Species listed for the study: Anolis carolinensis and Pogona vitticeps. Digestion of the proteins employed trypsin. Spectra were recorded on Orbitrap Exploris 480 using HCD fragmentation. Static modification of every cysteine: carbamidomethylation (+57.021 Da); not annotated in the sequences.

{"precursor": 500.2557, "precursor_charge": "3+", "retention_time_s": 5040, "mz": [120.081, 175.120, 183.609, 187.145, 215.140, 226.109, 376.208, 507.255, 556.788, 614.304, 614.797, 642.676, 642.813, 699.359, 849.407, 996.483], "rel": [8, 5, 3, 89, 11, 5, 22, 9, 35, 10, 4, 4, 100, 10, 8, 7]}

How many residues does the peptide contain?
Its length is 12 residues.

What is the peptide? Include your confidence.
TLGDVFDCIRFR
Probability: 99%

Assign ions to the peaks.
imm(F) 120.08; y1 175.12; a2 187.15; b2 215.14; y5 2+ 376.21; y7 2+ 507.26; y8 2+ 556.79; y9 2+ 614.30; y10 2+ 642.81; y11 2+ 699.36; y6-NH3 849.41; y7-NH3 996.48

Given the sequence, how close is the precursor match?
Calculated m/z 500.2539 implies an error of +3.6 ppm.